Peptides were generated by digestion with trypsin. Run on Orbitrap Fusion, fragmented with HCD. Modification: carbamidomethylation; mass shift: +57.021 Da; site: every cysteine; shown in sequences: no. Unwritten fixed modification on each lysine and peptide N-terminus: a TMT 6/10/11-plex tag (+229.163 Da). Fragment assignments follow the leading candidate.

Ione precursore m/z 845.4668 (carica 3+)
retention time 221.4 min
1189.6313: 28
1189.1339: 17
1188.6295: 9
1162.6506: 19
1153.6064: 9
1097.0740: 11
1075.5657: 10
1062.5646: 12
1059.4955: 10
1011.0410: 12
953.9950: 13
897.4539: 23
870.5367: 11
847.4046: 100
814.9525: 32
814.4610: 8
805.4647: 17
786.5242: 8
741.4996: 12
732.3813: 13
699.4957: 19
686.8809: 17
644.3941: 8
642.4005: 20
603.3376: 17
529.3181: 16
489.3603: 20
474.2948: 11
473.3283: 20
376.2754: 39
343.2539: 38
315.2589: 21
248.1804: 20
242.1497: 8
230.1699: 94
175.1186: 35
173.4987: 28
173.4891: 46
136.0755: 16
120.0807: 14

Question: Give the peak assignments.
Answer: 136.0755 = immonium Y | 175.1186 = y1 | 230.1699 = cleaved tag | 315.2589 = a1 | 343.2539 = b1 | 474.2948 = b2 | 603.3376 = b3 | 686.8809 = b8²⁺ | 732.3813 = b4 | 741.4996 = y6 | 847.4046 = b5 | 870.5367 = y7 | 897.4539 = b11²⁺ | 953.9950 = b12²⁺ | 1162.6506 = y9

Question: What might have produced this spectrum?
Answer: LMEEDPAKYEELLQVIR - firm

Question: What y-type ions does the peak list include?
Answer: y1, y6, y7 and y9.

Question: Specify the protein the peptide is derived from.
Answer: 5-demethoxyubiquinone hydroxylase, mitochondrial isoform 1 (A0A480KBF1), residues 163 to 179 (other genes whose proteins hold it: 2).

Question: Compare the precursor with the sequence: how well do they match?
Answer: Referenced to the computed m/z of 845.4695, the error is -3.2 ppm.

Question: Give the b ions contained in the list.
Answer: b1, b2, b3, b4, b5, b8, b11 and b12.